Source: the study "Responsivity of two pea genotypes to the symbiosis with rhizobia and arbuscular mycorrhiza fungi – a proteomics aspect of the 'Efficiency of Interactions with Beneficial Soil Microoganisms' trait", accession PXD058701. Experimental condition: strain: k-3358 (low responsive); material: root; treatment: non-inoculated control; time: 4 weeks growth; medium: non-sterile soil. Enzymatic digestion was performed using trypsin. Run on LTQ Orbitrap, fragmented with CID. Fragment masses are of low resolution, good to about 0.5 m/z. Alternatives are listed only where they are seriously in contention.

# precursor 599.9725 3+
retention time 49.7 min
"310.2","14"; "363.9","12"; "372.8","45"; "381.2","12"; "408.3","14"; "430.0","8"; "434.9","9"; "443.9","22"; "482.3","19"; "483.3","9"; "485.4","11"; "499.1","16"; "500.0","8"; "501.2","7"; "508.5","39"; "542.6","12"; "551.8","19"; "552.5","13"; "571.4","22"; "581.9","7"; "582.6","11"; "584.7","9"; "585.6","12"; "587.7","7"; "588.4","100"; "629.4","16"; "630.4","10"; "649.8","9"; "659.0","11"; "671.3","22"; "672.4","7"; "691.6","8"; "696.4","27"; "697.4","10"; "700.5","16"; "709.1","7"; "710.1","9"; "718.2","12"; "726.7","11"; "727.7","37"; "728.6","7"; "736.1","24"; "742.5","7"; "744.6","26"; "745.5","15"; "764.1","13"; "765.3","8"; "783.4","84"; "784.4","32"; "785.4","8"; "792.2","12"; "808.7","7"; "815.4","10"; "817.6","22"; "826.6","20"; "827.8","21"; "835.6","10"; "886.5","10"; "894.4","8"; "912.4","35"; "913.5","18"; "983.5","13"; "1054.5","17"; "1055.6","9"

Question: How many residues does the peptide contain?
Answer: The peptide is 17 residues long.

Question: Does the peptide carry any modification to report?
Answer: Negative.

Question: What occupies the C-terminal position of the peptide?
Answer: The residue is lysine (K).

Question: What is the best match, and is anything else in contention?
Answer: SGAERKDAAESTLTAYK, secure, 99%

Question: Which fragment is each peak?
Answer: [(783.4, "y(7)"), (372.8, "b(7)(2+)"), (508.5, "b(10)(2+)"), (727.7, "y(13)(2+)"), (912.4, "y(8)"), (784.4, "y(7) M+1"), (696.4, "y(6)"), (443.9, "b(9)(2+)"), (827.8, "y(15)(2+)"), (826.6, "b(16)(2+)"), (482.3, "y(4)"), (551.8, "b(11)(2+)"), (913.5, "y(8) M+1"), (1054.5, "y(10)"), (629.4, "b(6)"), (700.5, "b(14)-H2O(2+)"), (310.2, "y(2)"), (408.3, "b(8)(2+)"), (983.5, "y(9)"), (585.6, "y(11)(2+)"), (792.2, "y(14)(2+)"), (381.2, "y(3)"), (659.0, "b(13)(2+)"), (697.4, "y(6) M+1"), (886.5, "b(9)"), (815.4, "b(8)"), (649.8, "y(12)(2+) or b(13)-H2O(2+)"), (1055.6, "y(10) M+1"), (483.3, "y(4) M+1"), (501.2, "b(5)")]

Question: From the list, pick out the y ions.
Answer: y2, y3, y4, y6, y7, y8, y9, y10, y11, y13, y14 and y15.